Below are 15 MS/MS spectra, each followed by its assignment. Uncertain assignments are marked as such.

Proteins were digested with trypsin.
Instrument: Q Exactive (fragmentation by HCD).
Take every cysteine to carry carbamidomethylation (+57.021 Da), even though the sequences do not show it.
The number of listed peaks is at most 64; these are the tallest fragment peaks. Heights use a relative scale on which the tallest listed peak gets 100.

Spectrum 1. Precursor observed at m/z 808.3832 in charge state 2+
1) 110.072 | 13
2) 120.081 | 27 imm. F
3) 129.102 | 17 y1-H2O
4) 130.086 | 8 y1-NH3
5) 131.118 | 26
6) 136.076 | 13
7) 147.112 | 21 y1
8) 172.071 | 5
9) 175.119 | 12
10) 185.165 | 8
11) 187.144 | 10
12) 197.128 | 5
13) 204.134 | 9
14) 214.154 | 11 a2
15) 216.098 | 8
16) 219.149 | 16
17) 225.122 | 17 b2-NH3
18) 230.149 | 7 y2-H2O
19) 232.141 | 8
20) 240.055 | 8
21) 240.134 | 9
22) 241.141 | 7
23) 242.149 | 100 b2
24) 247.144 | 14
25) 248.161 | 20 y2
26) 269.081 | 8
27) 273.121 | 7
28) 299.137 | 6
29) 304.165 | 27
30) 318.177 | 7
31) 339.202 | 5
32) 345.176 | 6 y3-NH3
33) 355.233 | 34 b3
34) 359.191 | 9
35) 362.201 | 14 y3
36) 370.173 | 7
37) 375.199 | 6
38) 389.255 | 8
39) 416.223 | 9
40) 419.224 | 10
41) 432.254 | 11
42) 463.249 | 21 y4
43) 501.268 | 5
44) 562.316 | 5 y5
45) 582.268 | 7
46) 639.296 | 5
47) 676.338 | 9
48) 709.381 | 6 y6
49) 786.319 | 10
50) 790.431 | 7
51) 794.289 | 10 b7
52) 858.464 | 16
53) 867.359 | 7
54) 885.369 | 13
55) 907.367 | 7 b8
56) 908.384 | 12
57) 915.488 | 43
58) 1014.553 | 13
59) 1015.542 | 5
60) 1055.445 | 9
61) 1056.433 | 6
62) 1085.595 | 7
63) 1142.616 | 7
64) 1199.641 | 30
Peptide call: IQLVGDDLFVTNTK + an iron(III) ion in place of three protons (+52.911 Da) (site open), 90%

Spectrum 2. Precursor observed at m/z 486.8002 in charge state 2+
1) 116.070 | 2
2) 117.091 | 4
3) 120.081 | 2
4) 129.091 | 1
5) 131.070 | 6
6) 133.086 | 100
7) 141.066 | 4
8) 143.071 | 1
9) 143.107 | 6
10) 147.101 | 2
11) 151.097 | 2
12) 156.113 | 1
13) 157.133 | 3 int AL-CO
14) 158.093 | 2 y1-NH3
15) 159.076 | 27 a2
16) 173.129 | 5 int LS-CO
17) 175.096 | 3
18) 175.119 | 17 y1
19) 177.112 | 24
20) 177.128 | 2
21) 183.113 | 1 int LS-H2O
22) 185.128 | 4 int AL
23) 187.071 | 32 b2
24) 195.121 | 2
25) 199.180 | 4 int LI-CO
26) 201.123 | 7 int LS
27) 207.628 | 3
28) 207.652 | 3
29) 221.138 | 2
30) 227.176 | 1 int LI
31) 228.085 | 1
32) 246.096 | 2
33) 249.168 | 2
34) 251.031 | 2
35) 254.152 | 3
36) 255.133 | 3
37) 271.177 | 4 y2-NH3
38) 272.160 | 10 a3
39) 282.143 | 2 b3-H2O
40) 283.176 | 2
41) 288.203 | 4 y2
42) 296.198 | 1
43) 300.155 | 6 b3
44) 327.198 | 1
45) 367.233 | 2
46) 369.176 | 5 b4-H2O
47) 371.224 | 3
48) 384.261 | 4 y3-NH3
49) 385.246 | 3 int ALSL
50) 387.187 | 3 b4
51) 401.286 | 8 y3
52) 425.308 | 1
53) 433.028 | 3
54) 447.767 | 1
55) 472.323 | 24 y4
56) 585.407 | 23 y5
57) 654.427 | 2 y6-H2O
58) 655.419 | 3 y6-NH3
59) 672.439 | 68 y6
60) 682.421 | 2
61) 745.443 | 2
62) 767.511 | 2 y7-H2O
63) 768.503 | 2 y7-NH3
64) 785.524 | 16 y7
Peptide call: DALSLALIR at M+1, 50% / DALSLALLR at M+1, 50%
The I/L forms fit the peaks equally well.

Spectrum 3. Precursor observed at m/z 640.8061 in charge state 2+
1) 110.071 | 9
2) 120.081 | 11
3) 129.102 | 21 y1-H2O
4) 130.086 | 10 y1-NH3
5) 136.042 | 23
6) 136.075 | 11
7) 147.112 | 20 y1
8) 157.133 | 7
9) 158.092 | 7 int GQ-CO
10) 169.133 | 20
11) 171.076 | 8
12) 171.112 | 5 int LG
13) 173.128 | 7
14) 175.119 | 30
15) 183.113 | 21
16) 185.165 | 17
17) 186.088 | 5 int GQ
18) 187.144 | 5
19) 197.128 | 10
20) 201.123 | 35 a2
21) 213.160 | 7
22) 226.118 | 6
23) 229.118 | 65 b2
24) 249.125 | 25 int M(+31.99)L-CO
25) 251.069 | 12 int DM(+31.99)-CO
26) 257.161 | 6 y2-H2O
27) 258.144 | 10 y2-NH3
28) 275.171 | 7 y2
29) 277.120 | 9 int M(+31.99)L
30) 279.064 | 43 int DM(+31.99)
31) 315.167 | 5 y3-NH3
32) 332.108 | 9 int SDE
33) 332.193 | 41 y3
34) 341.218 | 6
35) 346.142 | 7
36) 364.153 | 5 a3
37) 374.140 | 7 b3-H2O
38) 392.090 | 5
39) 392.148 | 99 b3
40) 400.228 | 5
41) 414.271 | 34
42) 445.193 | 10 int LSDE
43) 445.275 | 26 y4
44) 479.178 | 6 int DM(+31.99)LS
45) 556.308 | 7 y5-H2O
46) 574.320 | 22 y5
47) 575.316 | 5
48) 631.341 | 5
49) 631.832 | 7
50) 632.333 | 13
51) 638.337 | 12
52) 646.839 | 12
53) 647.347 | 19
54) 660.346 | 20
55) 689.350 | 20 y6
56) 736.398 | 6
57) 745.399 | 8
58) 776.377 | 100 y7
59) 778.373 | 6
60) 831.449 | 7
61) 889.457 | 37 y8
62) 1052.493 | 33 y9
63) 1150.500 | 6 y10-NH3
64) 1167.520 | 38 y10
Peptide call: LDM(+31.99)LSDELGQK, 90%

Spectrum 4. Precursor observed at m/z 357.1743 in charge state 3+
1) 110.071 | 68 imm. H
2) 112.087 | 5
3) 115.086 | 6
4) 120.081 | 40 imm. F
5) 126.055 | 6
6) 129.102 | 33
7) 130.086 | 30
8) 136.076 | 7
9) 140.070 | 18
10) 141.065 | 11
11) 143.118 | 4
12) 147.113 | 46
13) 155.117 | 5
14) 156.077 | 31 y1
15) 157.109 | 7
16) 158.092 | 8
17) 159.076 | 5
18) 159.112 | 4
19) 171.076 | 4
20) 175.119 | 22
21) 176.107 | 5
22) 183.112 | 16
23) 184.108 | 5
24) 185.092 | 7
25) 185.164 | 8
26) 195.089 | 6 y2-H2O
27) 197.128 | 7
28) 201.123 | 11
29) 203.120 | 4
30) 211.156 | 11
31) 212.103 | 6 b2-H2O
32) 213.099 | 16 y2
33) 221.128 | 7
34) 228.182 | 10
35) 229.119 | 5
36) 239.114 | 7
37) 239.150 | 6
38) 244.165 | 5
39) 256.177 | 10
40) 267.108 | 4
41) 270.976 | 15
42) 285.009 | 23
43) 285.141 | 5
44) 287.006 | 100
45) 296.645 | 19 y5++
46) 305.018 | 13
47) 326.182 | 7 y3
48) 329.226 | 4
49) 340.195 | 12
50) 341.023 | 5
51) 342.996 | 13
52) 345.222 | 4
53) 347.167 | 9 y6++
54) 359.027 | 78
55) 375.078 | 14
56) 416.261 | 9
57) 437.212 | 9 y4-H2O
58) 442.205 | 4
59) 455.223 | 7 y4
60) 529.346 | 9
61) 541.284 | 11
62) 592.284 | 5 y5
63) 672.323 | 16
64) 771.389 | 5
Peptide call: QTFTHEIGH, 65% / QTFTHELGH, 30%
The I/L forms fit the peaks equally well.

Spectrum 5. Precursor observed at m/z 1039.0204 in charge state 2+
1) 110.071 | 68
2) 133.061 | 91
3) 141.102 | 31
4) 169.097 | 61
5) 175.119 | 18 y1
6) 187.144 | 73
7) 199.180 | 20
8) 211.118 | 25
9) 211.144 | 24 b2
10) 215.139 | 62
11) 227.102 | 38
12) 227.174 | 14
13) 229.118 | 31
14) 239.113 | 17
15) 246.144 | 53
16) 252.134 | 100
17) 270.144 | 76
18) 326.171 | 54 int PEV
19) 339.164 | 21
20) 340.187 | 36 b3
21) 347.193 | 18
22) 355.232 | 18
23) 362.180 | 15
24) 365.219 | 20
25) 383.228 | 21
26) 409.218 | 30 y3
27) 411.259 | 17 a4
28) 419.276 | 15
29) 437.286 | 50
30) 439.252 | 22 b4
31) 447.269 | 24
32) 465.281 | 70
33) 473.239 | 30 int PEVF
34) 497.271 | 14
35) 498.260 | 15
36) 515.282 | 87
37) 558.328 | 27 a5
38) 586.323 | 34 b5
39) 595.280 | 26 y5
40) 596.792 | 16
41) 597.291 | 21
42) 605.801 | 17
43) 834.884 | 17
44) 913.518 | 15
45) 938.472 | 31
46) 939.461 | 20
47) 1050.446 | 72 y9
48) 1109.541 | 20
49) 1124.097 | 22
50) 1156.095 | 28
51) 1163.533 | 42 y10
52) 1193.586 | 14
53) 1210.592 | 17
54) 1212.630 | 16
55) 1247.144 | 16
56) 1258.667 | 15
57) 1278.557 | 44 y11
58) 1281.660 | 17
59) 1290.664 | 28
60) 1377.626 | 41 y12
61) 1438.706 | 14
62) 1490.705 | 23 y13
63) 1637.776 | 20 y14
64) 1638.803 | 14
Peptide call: LPEVFIVDLPENDADYAR at M+1, 99%

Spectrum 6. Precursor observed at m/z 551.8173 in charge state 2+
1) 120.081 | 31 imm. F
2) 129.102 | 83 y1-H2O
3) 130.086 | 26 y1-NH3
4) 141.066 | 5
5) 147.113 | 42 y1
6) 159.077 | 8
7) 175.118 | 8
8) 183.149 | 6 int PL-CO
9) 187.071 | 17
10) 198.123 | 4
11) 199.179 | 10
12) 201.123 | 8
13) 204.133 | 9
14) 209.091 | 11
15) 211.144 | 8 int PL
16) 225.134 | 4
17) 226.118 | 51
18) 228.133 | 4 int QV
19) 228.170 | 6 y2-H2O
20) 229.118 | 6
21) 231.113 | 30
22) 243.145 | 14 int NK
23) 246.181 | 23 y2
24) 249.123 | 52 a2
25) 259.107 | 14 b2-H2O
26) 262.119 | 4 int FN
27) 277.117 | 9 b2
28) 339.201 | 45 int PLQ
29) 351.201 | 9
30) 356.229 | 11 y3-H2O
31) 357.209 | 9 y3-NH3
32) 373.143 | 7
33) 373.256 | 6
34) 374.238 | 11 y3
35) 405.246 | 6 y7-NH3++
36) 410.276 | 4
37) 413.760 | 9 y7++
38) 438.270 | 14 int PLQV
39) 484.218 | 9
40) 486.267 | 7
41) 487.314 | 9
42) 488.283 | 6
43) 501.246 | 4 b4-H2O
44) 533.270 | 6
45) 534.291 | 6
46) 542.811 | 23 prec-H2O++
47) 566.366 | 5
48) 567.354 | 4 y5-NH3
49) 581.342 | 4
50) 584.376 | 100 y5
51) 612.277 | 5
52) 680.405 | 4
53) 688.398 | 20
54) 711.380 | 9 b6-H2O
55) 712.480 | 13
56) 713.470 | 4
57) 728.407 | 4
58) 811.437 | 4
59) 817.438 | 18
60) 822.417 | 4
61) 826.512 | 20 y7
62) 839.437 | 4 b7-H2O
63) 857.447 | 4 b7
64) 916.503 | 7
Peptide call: EFNKPLQVK, 99%

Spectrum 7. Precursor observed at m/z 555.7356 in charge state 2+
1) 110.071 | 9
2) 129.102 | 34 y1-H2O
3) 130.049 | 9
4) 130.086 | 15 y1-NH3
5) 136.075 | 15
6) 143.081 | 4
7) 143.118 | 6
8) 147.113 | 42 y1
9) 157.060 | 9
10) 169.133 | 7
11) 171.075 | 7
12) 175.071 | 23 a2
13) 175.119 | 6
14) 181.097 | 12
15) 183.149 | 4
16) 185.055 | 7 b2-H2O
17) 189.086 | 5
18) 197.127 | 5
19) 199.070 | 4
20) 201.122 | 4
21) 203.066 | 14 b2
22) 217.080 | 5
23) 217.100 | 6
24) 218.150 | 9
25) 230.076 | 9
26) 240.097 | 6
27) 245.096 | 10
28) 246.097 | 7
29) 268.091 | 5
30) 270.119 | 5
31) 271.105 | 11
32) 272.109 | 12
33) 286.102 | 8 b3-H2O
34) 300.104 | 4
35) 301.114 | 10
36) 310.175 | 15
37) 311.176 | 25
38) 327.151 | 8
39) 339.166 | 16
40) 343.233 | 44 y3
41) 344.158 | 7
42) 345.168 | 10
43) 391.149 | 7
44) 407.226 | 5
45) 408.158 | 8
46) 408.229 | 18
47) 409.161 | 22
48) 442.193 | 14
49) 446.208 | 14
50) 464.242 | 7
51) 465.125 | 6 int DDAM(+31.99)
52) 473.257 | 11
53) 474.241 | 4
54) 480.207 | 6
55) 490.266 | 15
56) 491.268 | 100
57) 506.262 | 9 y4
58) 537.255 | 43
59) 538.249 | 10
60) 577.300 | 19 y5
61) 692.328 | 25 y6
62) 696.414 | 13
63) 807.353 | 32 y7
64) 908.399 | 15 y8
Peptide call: DSTDDAM(+31.99)PVK, 90%

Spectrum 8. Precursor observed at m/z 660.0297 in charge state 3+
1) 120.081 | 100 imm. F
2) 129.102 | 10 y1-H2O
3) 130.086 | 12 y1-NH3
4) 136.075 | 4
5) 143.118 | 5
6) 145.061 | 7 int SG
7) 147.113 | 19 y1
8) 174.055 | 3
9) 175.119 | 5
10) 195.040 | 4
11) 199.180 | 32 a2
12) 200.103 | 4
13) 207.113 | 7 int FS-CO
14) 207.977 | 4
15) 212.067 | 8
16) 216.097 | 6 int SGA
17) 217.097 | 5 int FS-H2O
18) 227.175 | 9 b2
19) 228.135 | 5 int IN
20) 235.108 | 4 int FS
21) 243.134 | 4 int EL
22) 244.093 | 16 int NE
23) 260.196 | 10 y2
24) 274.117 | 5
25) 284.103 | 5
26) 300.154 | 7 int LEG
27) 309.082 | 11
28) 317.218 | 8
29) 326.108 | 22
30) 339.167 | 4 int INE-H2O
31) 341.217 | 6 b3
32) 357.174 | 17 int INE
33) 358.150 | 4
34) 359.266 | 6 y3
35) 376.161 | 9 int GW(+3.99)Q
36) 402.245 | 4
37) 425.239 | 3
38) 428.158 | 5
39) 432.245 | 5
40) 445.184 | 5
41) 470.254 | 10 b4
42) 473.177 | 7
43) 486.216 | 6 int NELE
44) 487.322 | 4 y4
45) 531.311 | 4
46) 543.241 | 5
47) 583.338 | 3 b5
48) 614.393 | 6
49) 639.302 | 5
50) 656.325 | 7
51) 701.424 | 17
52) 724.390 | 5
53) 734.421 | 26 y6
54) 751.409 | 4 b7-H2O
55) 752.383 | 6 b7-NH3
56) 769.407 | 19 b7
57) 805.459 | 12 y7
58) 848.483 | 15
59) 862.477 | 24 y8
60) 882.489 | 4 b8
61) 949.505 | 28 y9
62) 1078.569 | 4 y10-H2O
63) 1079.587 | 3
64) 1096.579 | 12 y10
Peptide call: IINELEGIFSGAGW(+3.99)QVLK, 90%

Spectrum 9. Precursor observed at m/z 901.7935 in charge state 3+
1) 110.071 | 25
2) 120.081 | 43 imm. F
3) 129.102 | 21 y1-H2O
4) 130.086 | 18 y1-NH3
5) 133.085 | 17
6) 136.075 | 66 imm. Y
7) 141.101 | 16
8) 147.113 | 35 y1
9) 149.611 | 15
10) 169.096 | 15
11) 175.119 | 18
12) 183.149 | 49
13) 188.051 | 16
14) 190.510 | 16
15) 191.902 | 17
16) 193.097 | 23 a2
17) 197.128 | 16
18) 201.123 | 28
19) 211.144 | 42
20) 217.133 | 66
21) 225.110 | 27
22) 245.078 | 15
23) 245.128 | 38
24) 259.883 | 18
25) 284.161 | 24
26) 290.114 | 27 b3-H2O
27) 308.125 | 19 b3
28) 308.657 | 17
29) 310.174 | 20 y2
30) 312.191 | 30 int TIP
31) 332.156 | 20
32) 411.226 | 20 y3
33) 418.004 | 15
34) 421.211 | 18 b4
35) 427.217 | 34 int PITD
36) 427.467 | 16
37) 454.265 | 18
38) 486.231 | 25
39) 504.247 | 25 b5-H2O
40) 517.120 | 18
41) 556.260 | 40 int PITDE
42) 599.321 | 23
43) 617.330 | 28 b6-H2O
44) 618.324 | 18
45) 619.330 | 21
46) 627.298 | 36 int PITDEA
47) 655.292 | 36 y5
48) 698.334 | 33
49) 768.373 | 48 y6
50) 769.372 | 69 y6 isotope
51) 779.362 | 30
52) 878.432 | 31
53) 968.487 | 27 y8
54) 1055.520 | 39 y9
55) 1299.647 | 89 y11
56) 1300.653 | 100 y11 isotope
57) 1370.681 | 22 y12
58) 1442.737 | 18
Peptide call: GYSLTIPITDEAAAPFSTVLDETYK at M+1, 90%

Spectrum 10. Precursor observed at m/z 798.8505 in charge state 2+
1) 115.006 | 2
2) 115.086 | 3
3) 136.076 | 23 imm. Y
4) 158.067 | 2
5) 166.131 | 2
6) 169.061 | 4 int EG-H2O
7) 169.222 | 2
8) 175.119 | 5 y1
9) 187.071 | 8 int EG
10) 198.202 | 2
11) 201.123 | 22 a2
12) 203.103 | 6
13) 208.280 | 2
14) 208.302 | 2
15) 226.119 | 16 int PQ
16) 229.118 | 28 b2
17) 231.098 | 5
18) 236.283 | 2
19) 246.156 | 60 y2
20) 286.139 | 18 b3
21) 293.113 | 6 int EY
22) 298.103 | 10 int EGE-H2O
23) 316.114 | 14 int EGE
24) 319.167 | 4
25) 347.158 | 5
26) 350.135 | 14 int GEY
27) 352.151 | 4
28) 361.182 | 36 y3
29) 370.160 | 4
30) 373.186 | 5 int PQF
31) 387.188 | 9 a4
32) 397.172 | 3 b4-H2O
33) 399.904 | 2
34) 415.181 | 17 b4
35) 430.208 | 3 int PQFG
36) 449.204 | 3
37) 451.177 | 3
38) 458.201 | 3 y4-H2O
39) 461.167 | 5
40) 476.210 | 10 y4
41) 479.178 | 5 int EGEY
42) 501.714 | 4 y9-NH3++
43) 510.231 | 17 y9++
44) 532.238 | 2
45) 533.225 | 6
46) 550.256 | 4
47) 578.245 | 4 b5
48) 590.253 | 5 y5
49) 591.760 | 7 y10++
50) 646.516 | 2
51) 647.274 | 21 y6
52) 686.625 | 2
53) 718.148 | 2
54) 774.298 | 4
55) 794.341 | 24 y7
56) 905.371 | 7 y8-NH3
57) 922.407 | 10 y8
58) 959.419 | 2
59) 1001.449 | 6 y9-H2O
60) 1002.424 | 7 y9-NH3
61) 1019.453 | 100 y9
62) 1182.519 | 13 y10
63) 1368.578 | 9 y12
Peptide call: VEGEYPQFGNN(+0.98)DAR, 95%

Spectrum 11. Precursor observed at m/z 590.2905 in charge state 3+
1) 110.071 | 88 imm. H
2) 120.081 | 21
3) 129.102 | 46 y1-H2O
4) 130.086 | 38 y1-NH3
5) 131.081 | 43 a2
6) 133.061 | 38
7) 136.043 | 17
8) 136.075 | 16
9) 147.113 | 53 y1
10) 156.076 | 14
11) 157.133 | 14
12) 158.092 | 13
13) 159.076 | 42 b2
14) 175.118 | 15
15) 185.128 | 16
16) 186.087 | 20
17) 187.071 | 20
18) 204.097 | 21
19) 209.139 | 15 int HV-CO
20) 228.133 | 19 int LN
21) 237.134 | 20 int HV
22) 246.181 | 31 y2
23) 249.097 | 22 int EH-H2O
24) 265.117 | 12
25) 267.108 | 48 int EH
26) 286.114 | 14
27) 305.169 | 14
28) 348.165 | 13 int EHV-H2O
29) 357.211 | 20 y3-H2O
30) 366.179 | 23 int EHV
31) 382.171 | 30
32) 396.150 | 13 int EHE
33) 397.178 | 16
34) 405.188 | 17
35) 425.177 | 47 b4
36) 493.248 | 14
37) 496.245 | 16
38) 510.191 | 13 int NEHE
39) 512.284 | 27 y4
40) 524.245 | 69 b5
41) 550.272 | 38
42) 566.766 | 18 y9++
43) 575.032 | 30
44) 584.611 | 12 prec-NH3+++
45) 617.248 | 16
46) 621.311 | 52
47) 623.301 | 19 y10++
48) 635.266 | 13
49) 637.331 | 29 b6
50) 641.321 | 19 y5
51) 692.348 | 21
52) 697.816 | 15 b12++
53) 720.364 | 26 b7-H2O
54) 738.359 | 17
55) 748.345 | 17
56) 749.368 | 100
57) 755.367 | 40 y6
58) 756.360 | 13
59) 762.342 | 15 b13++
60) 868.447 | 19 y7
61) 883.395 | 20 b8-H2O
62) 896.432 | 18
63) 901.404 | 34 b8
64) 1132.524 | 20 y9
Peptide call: SAEHVLTM(+31.99)LNEHEVK, 90%

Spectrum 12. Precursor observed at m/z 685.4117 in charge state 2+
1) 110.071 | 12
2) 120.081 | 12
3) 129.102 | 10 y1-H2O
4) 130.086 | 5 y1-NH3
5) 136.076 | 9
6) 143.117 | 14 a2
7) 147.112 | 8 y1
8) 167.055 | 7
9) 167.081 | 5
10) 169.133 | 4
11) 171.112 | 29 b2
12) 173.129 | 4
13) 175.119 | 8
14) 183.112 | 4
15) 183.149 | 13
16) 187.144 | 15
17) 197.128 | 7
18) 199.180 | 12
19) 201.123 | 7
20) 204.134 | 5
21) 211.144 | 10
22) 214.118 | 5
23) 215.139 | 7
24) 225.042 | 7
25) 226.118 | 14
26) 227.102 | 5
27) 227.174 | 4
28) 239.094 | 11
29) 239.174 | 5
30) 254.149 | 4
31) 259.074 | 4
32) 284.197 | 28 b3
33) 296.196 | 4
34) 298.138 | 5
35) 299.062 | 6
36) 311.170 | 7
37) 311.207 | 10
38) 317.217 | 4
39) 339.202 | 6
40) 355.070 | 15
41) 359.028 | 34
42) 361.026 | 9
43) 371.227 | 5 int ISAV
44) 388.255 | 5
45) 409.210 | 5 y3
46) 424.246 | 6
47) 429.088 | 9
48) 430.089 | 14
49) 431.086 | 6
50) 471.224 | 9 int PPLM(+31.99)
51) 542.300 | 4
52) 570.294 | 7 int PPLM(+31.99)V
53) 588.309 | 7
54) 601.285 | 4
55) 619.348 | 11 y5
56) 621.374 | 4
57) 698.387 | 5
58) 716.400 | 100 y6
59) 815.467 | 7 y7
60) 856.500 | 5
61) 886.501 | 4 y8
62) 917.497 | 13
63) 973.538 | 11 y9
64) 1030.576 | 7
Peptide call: AVLISAVPPLM(+31.99)VK, 90%

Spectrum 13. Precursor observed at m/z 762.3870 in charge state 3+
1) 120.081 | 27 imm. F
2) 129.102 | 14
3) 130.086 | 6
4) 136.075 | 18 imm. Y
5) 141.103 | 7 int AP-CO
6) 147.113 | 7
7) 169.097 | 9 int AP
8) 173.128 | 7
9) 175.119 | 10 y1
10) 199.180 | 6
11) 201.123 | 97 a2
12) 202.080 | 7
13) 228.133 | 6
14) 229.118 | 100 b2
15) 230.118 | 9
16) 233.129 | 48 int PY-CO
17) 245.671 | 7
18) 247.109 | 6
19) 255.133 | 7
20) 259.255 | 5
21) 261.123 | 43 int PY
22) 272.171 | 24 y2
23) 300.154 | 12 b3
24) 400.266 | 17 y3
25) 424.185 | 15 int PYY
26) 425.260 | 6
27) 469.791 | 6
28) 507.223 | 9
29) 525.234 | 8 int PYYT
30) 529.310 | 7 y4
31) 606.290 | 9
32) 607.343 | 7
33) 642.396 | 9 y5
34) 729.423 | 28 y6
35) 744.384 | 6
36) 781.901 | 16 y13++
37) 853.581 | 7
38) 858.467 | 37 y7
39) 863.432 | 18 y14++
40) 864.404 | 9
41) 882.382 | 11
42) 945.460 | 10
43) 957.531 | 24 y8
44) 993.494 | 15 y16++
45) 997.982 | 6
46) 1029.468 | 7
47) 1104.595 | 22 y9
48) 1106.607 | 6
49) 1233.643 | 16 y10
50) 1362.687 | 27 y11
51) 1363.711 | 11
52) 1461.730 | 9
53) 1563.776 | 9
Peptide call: N(+0.98)LAPYYTVEEFVESLEKPR, 85%

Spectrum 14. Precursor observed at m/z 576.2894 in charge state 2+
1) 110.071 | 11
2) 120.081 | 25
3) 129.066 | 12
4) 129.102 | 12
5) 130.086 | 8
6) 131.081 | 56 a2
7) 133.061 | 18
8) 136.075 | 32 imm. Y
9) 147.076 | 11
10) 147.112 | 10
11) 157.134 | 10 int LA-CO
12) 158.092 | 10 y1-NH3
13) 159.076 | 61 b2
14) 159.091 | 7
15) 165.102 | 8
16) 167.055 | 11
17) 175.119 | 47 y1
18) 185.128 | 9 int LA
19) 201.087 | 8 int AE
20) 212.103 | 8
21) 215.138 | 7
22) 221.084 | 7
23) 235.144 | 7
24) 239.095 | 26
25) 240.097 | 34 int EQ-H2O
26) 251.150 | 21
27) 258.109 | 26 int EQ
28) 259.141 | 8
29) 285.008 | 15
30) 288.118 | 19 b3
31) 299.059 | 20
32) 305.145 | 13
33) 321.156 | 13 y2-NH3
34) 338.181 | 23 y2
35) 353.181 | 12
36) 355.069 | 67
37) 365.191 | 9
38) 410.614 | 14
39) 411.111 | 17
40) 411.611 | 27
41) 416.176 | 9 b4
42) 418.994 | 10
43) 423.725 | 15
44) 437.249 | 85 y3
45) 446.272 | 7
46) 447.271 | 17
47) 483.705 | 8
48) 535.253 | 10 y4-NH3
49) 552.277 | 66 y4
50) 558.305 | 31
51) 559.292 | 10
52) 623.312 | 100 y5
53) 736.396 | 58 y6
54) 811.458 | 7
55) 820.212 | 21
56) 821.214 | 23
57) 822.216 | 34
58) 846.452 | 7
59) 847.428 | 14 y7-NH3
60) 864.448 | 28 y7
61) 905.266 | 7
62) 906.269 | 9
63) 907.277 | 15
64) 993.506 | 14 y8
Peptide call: SAEQLAN(+0.98)VYR, 99%

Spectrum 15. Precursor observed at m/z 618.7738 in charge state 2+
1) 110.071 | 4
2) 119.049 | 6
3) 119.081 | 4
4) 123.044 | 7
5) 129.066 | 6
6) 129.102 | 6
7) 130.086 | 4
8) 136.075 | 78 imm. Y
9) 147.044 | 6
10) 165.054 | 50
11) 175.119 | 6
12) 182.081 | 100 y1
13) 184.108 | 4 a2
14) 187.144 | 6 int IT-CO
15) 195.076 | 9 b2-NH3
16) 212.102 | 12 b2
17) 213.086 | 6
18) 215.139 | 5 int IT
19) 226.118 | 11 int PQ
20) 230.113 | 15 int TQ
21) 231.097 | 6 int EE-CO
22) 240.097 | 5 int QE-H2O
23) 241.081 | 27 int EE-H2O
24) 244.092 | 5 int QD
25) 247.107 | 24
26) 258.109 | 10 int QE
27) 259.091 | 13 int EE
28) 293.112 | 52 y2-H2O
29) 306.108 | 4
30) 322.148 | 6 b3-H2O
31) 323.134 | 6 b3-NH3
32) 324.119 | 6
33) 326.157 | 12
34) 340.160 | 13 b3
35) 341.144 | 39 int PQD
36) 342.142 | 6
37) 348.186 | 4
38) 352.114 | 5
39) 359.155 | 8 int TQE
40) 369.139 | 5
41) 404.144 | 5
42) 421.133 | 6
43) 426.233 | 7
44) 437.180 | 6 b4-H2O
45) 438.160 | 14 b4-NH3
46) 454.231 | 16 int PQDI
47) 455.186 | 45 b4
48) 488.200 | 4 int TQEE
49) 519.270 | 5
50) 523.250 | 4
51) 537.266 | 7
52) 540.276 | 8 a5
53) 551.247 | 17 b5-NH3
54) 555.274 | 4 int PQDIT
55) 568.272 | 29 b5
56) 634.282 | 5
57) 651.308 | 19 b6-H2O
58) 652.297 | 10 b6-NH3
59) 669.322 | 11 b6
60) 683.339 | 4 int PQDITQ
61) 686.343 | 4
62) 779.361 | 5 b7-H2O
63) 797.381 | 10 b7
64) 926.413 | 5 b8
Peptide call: NPQDITQEEY, 99%